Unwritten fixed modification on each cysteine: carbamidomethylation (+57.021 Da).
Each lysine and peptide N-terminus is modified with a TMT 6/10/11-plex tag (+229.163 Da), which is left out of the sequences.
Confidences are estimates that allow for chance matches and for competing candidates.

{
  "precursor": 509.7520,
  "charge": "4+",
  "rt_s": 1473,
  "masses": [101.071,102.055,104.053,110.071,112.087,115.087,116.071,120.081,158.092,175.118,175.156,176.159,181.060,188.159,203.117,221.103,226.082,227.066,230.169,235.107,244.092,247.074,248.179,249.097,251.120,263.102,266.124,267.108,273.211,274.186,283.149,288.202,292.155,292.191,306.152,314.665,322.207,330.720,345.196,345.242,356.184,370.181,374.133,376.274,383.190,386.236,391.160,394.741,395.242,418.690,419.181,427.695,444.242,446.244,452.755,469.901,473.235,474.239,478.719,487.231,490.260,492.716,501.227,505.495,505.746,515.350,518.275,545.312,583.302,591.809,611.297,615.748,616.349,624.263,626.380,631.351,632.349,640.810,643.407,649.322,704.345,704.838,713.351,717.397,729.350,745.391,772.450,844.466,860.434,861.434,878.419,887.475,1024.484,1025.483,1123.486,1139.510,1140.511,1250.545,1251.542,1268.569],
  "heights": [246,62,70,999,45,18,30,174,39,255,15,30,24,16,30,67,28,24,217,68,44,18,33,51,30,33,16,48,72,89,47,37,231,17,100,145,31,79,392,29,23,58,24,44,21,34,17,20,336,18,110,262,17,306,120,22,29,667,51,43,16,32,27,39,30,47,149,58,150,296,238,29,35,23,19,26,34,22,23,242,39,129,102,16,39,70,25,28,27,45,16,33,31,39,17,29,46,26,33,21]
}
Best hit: DEHQDFMDEQKR [99%]
Calculated mass: 2034.9835 Da; Precursor mass error: -2.3 ppm; Cleavages seen: 10 of 11; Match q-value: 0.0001; Protein's organism: Homo sapiens; Measured neutral mass: 2034.979 Da
Assigned peaks: y1 +R (175.12), y3²⁺ +QK (330.72), y4²⁺ +E (395.24), y5²⁺ +D (452.76), y6²⁺ +M (518.28), y7²⁺ +F (591.81), y8²⁺ +D (649.32), y9²⁺ +Q (713.35), b1 +D (345.20), b2 +E (474.24), b3 +H (611.30), b3²⁺ (306.15), b4²⁺ +Q (370.18), b5²⁺ +D (427.70), b6²⁺ +F (501.23), b8²⁺ +MD (624.26), y1-NH3 (158.09), y2-NH3 (515.35), y3-NH3 (643.41), y3-NH3²⁺ (322.21), y4-NH3 (772.45), y4-H2O²⁺ (386.24), y5-NH3 (887.48), y5-NH3²⁺ (444.24), y8-NH3²⁺ (640.81), y9-H2O²⁺ (704.35), y9-NH3²⁺ (704.84), b5-H2O²⁺ (418.69), b5-NH3²⁺ (419.18), b6-NH3²⁺ (492.72), b8-NH3²⁺ (615.75), a2 (446.24), a3 (583.30), precursor-NH3⁴⁺ (505.50), int(DF-CO) (235.11), int(QD) (244.09), int(MD) (247.07), int(EH-H2O) (249.10), int(DF) (263.10), int(HQ) (266.12), int(EH) (267.11), int(QDF) (391.16), imm Q (101.07), imm E (102.06), imm M (104.05), imm H (110.07), imm R-NH3 (112.09), imm F (120.08), whole tag (230.17), precursor-NH3⁴⁺+i (505.75)

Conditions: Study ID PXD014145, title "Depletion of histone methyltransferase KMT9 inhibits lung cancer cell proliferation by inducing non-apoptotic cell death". The sample was taken from Homo sapiens. Sample details: strain: A549; material: cells; time: 3 days after transfection; medium: DMEM with 10% fetal calf serum; mixed conditions: siControl and siKMT9alpha knock-down, 4 replicates each. The protease used was trypsin. Acquisition details: instrument Q Exactive, fragmentation HCD.